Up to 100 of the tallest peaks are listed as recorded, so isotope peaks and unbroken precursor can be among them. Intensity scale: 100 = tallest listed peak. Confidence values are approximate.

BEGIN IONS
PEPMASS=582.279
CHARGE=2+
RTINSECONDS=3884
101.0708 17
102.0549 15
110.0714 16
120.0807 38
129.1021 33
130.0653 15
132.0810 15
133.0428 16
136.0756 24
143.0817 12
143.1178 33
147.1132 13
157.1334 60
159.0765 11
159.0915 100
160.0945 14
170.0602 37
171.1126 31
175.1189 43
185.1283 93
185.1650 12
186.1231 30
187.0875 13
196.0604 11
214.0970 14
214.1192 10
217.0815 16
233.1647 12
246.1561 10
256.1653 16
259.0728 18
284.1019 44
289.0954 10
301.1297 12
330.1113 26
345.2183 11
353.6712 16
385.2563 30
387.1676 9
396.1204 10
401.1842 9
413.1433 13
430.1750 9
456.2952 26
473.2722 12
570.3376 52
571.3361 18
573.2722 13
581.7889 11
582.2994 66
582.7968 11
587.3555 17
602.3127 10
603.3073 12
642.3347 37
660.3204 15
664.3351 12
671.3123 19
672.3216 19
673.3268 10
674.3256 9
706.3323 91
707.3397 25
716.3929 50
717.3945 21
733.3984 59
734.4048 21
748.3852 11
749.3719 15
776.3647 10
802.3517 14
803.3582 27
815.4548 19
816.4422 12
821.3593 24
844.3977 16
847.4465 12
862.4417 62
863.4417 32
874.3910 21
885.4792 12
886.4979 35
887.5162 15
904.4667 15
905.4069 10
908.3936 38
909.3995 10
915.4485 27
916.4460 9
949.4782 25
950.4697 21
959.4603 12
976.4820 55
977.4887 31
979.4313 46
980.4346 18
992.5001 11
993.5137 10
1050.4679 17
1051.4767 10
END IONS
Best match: LAASDPTM(ox)WR
Assignment confidence: firm
Mods: oxidation on M8
Molecular formula: C50H78N14O16S
Calculated monoisotopic mass: 1162.5441 Da
Share of listed intensity explained: 31%
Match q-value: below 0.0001
Order taken from the database: P6-M8
Explained peaks: 175.1189 is y1, 706.3323 is y5, 353.6712 is y5 2+, 821.3593 is y6, 908.3936 is y7, 979.4313 is y8, 1050.4679 is y9, 185.1283 is b2, 256.1653 is b3, 803.3582 is b8, 642.3347 is y5-CH4SO, 844.3977 is y7-CH4SO, 157.1334 is a2, 573.2722 is precursor-H2O 2+, 159.0915 is imm W, 160.0945 is imm W isotope, 707.3397 is y5 isotope, 909.3995 is y7 isotope, 980.4346 is y8 isotope, 1051.4767 is y9 isotope
Likely co-fragmented peptide: WNEYNAPLR (2+), giving 301.1297 is b2, 385.2563 is y3, 430.1750 is b3, 456.2952 is y4, 570.3376 is y5, 733.3984 is y6, 862.4417 is y7, 976.4820 is y8

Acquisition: A ground-truth metaproteomics dataset built to benchmark statistical methods for differential protein abundance. Six microbes were grown in biological quadruplicate under one or two conditions (temperature, light, medium, or closely related strains) and their peptides were mixed at defined ratios into three background matrices (mouse feces, sterile corn root, gnotobiotic mouse feces), giving 13 mixes of different complexity in quadruplicate; pure cultures were also measured. Peptides were produced with trypsin as the protease. Note that the data were acquired on Orbitrap Exploris 480 with HCD fragmentation.